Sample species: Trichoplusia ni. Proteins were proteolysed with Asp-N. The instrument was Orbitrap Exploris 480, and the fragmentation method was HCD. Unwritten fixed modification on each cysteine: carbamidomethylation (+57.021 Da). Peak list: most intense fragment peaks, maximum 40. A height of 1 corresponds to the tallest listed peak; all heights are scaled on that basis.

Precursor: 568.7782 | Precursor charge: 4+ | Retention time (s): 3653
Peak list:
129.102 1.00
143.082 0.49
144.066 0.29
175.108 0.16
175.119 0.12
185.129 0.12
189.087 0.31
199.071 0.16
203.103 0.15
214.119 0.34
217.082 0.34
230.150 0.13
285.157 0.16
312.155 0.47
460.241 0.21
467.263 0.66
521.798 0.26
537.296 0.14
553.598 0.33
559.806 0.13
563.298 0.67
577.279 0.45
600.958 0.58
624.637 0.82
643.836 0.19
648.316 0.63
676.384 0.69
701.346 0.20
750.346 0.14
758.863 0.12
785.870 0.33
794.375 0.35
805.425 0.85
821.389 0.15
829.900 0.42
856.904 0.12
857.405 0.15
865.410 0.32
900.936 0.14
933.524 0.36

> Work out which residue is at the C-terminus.
Residue: glycine (G).

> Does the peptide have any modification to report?
Modifications to report: none.

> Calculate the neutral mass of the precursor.
By the relation M = (m/z − 1.00728) × 4, M is 2271.084 Da.

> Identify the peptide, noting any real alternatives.
DTLAAAAAADDEDLERARNARG 99%

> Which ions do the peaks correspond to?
[(143.082, "int. AA"), (185.129, "int. LA"), (189.087, "a2"), (199.071, "b2-H2O"), (214.119, "int. AAA"), (217.082, "b2"), (285.157, "int. AAAA"), (312.155, "b3-H2O"), (521.798, "y9++"), (553.598, "y15+++"), (577.279, "y16+++"), (600.958, "y17+++"), (624.637, "y18+++"), (643.836, "y11++"), (648.316, "y19+++"), (701.346, "y12++"), (750.346, "y13-NH3++"), (758.863, "y13++"), (785.870, "y14-NH3++"), (794.375, "y14++"), (821.389, "y15-NH3++"), (829.900, "y15++"), (856.904, "y16-NH3++"), (857.405, "y16-NH3++ 13C"), (865.410, "y16++"), (900.936, "y17++")]